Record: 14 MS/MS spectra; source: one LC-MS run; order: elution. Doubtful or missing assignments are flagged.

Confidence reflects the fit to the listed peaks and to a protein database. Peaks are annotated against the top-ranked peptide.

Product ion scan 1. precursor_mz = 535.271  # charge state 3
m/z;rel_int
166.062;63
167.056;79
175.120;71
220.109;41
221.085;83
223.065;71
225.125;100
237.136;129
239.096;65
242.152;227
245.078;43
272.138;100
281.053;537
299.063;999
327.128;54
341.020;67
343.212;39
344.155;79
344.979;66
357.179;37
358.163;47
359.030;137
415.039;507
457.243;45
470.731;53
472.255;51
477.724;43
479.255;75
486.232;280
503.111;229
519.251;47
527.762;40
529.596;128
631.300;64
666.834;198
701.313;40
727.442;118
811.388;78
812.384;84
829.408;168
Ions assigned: y1 at 175.12, y3 at 343.21, y4 at 472.26, y11 2+ at 666.83, b2 at 272.14, b10 2+ at 631.30, precursor-NH3 3+ at 529.60
Potential peptides:
* RDHRPPC(+71.04)AQEAPR | 0.35

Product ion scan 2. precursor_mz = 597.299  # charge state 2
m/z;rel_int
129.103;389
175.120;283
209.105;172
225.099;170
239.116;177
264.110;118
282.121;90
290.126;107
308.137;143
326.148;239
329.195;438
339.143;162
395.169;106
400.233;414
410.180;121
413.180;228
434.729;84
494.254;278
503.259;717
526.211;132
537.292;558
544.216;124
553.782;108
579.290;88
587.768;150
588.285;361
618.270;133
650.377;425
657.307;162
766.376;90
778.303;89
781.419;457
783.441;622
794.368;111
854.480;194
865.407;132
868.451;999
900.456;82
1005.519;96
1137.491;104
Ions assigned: y1 at 175.12, y3 at 329.20, y4 at 400.23, y5 at 537.29, y6 at 650.38, y7 at 781.42, y8 at 868.45, y8 2+ at 434.73, y9 at 1005.52, y9 2+ at 503.26, y10 2+ at 553.78, b3 at 326.15, b4 at 413.18, b5 at 544.22, b6 at 657.31, b7 at 794.37, b8 at 865.41, y9-H2O 2+ at 494.25, b3-H2O at 308.14, b4-H2O at 395.17, b5-H2O at 526.21, a7 at 766.38, internal-HA at 209.11, internal-HS at 225.10, internal-TH at 239.12
Potential peptides:
* STHSMLHAPGR | 0.99
PTMs: none
Monoisotopic mass: 1192.5771 Da
Intensity explained: 71%
Peptide ends: one end was not made by the enzyme
Order not fixed by the main ion series: P9-G10

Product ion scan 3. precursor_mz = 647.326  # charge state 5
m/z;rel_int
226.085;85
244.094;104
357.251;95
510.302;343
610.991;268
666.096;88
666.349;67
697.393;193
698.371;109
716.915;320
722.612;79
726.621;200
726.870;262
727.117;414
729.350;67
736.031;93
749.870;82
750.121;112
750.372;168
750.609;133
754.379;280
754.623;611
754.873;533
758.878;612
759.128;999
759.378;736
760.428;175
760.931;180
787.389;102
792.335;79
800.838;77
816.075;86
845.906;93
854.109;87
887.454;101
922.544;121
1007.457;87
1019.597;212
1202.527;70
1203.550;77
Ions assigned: y3 at 357.25, y6 at 697.39, y8 at 922.54, y9 at 1019.60, y9 2+ at 510.30, y13 2+ at 716.92, y14 2+ at 760.43, y21 3+ at 816.08, y23 3+ at 887.45, b7 at 787.39, y14 2+ isotope at 760.93
Potential peptides:
* SLENETLNKEED(+14.02)C(+57.02)HSPTSKPPKPDQPLK | 0.10
* SLENETLNKE(+14.02)EDC(+57.02)HSPTSKPPKPDQPLK | 0.10
* SLENETLNKEE(+14.02)DC(+57.02)HSPTSKPPKPDQPLK | 0.10
* SLENETLNK(+14.02)EEDC(+57.02)HSPTSKPPKPDQPLK | 0.05
The doubt is over which residue is modified.

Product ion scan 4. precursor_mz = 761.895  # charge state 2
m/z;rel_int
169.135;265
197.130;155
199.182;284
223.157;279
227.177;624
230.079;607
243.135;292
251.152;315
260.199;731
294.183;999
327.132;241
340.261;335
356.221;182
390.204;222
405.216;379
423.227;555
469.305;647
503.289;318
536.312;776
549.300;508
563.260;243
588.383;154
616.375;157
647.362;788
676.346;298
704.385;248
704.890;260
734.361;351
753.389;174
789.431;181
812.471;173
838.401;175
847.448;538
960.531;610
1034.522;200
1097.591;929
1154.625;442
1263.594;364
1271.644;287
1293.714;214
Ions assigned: y2 at 260.20, y6 at 734.36, y7 at 847.45, y8 at 960.53, y9 at 1097.59, y9 2+ at 549.30, y11 at 1293.71, y11 2+ at 647.36, y12 2+ at 704.39, b2 at 230.08, b3 at 327.13, b5 at 563.26, b6 at 676.35, b7 at 789.43, b11 at 1263.59, precursor-NH3 2+ at 753.39, internal-PV-CO at 169.14, internal-PV at 197.13, internal-LI-CO at 199.18, internal-HL-CO at 223.16, internal-LI at 227.18, internal-HL at 251.15, y12 2+ isotope at 704.89
Potential peptides:
* N(+0.98)NPVHLITEEDLK | 0.85
* NN(+0.98)PVHLITEEDLK | 0.10
The doubt is over which residue is modified.
PTMs: deamidation on N1
Monoisotopic mass: 1521.7675 Da
Intensity explained: 59%
Order not fixed by the main ion series: T8-D11, L12-K13

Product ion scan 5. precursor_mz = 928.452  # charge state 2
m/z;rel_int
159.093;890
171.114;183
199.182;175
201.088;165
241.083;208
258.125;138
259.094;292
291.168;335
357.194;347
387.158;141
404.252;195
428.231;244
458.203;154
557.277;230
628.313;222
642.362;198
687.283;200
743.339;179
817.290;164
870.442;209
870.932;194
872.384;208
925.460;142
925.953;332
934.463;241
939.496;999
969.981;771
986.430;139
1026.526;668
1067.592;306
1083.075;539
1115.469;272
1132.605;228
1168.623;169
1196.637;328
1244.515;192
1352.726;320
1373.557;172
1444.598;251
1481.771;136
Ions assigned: y5 at 687.28, b2 at 201.09, b6 at 743.34, b10 at 1168.62
Potential peptides:
* EAERQERAVVHMDER via the M+1 peak | 0.40

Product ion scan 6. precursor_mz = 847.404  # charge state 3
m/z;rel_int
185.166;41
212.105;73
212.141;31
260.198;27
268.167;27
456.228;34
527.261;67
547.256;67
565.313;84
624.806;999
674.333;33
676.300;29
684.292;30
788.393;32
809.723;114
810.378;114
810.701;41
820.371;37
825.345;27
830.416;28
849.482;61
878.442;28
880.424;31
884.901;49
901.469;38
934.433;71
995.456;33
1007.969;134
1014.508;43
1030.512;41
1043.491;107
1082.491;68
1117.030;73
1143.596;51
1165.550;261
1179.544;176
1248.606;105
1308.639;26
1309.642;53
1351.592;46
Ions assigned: y4 at 547.26, y6 at 825.35, y8 at 995.46, y9 at 1082.49, y12 at 1351.59, y12 2+ at 676.30, b8 at 830.42, a2 at 185.17
Potential peptides:
* VLEC(+57.02)LASGIVM(+15.99)PDGSGIYDPC(+57.02)E(+14.02)K | 0.35

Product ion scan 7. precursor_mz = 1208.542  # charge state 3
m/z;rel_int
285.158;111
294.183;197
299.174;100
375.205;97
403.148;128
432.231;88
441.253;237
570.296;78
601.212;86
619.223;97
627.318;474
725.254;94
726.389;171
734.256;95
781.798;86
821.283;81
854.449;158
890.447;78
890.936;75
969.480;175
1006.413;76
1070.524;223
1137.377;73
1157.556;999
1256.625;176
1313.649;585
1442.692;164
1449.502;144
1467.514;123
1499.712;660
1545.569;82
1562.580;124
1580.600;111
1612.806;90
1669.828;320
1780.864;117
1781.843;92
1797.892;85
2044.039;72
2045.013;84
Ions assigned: y2 at 294.18, y3 at 441.25, y4 at 570.30, y5 at 627.32, y6 at 726.39, y7 at 854.45, y8 at 969.48, y9 at 1070.52, y10 at 1157.56, y11 at 1256.63, y12 at 1313.65, y13 at 1442.69, y14 at 1499.71, y15 at 1612.81, y16 at 1669.83, y17 at 1797.89, y19 at 2044.04, b4 at 403.15, b6 at 619.22, b8 at 821.28, b11 at 1137.38, b14 at 1467.51, b15 at 1580.60, y17-NH3 at 1780.86, y17-H2O 2+ at 890.45, y17-NH3 2+ at 890.94, b6-H2O at 601.21, b14-H2O at 1449.50, b15-H2O at 1562.58, internal-VQG at 285.16, internal-QGL at 299.17, internal-FVQ at 375.21
Potential peptides:
* TDADSESDNSDN(+0.98)NTIFVQGLGEGVSTDQVGEFFK | 0.50
* TDADSESDNSDNN(+0.98)TIFVQGLGEGVSTDQVGEFFK | 0.25
* TDADSESDN(+0.98)SDNNTIFVQGLGEGVSTDQVGEFFK | 0.20
The doubt is over which residue is modified.

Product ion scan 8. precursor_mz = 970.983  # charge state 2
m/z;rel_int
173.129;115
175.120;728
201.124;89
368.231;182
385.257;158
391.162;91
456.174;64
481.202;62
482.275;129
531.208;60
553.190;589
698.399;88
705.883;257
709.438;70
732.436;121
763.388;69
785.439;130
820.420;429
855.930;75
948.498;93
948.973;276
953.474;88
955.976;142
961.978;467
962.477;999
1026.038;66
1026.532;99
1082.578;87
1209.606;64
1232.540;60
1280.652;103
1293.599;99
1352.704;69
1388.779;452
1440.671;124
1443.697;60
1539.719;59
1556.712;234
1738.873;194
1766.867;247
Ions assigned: -
Potential peptides: no reliable match

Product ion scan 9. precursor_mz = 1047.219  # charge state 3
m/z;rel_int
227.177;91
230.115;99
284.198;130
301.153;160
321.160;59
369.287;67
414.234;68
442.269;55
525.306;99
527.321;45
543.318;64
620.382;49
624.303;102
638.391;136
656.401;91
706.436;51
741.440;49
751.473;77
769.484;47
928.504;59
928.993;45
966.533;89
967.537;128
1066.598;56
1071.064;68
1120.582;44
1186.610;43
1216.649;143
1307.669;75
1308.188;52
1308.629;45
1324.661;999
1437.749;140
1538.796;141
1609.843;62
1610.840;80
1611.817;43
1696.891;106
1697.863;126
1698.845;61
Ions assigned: y2 at 321.16, y10 at 1216.65, y16 2+ at 928.50, y19 2+ at 1071.06, y20 2+ at 1120.58, b2 at 230.12, b3 at 301.15, b4 at 414.23, b5 at 527.32
Potential peptides:
* TQAILLEMVGDLPDADIKPPENVLFVC(+71.04)K | 0.40

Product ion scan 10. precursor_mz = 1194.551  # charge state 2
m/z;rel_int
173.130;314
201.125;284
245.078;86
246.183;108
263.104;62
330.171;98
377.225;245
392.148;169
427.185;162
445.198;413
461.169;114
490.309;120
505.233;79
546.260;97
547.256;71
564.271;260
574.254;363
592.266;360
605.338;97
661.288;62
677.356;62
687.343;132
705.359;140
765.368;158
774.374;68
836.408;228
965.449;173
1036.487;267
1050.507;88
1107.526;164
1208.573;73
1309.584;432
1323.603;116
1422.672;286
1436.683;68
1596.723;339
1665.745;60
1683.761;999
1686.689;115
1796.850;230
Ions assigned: -
Potential peptides: unknown

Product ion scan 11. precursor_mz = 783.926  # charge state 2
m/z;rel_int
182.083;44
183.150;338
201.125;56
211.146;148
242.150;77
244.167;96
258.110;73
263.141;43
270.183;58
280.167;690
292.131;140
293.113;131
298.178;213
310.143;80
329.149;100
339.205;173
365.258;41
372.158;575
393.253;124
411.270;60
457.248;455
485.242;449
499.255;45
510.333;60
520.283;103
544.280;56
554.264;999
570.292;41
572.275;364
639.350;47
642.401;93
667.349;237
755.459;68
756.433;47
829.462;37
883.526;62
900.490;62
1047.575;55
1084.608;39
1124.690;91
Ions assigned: y1 at 182.08, y2 at 310.14, y4 at 520.28, y5 at 667.35, b3 at 242.15, b8 at 829.46, b9 at 900.49, b10 at 1047.58, y2-H2O at 292.13, y2-NH3 at 293.11
Potential peptides:
* LGAVFNQVAFPLQY | 0.90
PTMs: none
Monoisotopic mass: 1565.8242 Da
Intensity explained: 14%
Peptide ends: one end was not made by the enzyme
Order not fixed by the main ion series: L1-A3, V4-V8, P11-L12

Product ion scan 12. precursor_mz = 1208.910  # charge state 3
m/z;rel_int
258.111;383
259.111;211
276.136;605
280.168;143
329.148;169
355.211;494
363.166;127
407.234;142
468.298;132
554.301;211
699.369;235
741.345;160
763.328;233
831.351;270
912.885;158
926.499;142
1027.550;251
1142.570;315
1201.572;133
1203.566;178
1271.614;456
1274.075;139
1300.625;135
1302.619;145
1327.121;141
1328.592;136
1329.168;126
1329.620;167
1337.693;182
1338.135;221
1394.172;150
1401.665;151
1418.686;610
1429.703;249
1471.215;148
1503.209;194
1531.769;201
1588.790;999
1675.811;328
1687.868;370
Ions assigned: y3 at 355.21, y4 at 468.30, y6 at 699.37, y8 at 926.50, y9 at 1027.55, y10 at 1142.57, y11 at 1271.61, y12 at 1418.69, y13 at 1531.77, y14 at 1588.79, y15 at 1687.87, y24 2+ at 1394.17, y25 2+ at 1429.70, y26 2+ at 1503.21, b2 at 276.14, b3 at 363.17, y12-NH3 at 1401.67, y26-CH4SO 2+ at 1471.22, b2-NH3 at 259.11
Potential peptides:
* FQSSAVM(+15.99)ALQEAC(+57.02)EAYLVGLFEDTNLC(+57.02)AIHAK with a sodium ion in place of a proton (+21.982 Da) (unlocalised) | 0.90

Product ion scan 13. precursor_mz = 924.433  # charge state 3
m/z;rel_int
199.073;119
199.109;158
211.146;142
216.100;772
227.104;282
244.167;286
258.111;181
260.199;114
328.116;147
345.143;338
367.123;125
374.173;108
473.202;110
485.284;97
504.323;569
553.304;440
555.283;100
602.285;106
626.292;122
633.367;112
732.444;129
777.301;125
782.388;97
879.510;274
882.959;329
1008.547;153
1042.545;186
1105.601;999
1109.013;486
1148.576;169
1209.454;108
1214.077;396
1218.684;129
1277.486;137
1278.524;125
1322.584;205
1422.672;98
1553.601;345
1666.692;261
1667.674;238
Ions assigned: y2 at 260.20, y4 at 504.32, y5 at 633.37, y7 at 879.51, y8 at 1008.55, y9 at 1105.60, y9 2+ at 553.30, y10 at 1218.68, y18 2+ at 1109.01, y20 2+ at 1214.08, b2 at 216.10, b3 at 345.14, b5 at 555.28, b11 at 1277.49, b13 at 1553.60, b14 at 1666.69, b2-NH3 at 199.07, b3-NH3 at 328.12, internal-EP-CO at 199.11, internal-PL at 211.15, internal-EP at 227.10, internal-QE at 258.11, internal-PEF at 374.17, internal-PEFVE at 602.29
Potential peptides:
* SQEPLPDDDEEFELPEFVEPFLK with a sodium ion in place of a proton (+21.982 Da); the site is not settled | 0.90

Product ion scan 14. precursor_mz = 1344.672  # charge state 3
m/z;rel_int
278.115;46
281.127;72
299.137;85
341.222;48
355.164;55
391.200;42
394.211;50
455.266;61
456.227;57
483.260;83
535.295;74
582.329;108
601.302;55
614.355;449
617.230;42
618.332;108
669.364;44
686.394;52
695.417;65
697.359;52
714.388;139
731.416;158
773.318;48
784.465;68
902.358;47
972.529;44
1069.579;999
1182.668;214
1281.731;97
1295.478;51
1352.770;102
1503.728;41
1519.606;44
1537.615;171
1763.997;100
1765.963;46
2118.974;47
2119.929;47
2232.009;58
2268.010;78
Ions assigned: y5 at 614.36, y7 at 784.47, y9 at 972.53, y10 at 1069.58, y10 2+ at 535.30, y11 at 1182.67, y12 at 1281.73, y13 at 1352.77, y17 at 1764.00, b2 at 278.12, b3 at 391.20, b5 at 618.33, b6 at 731.42, b14 at 1503.73, b20 at 2268.01, b5-NH3 at 601.30, b6-NH3 at 714.39, internal-PNS-H2O at 281.13, internal-PNS at 299.14, internal-LNL at 341.22, internal-PEQ at 355.16, internal-NLNL at 455.27, internal-PNSLA at 483.26, internal-PNSLAV at 582.33, internal-PGMSED at 617.23
Potential peptides:
* YNLNLLPGMSEDGVEYDDLEPNSLAVIPGMGIPEQLK via the M+1 peak | 0.90
PTMs: none
Monoisotopic mass: 4029.9591 Da
Intensity explained: 79%
Order not fixed by the main ion series: Y1-N2, N4-L5, P7-V14, E15-E20, P21-L24, G29-M30, G31-I32, P33-K37

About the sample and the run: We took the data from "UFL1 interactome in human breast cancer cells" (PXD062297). This one is from Homo sapiens. Recorded for this sample: strain: MDA-MB-231; material: cells; genotype: stable expression of Flag-UFL1; treatment: MG132; anti-Flag pull-down of Flag-UFL1; time: 6 h MG132; extract: anti-Flag immunoprecipitate, in-gel tryptic digest. The protease used was trypsin. Instrument: Q Exactive (fragmentation by HCD).